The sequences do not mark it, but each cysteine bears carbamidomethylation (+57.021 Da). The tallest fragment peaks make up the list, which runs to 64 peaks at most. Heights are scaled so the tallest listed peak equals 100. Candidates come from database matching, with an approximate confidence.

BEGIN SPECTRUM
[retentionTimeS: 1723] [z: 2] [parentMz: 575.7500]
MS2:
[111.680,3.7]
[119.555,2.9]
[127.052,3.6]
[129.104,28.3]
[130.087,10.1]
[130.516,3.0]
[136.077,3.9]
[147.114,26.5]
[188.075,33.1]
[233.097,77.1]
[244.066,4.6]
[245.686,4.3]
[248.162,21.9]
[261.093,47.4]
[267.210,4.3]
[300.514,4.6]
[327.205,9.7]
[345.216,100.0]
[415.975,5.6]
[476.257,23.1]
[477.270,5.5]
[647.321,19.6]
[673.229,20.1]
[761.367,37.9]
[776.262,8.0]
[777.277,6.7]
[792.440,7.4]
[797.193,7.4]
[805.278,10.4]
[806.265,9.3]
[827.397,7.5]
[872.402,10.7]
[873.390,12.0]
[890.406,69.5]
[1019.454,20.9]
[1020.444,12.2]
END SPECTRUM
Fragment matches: 345.216: y3; 233.097: a2; 890.406: y8; 261.093: b2; 761.367: y7; 129.104: y1-H2O; 147.114: y1; 476.257: y4; 248.162: y2; 1019.454: y9; 647.321: y6; 873.390: y8-NH3; 872.402: y8-H2O; 130.087: y1-NH3; 327.205: y3-H2O
Possible sequences:
1. MEENGNMPTK: secure, 99%
PTMs: none
Calculated monoisotopic mass: 1149.4794 Da
Mass error: +5.2 ppm
Cleavages seen: 8 of 9
Protein match: EP300-interacting inhibitor of differentiation 3 (EID3, Q8N140)
Taxon: Homo sapiens
Observed mass: 1149.485 Da
Order not shown by the fragments: G5-N6

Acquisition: The sample comes from Homo sapiens. Proteins were cut into peptides with trypsin. Peptide fragmentation: HCD.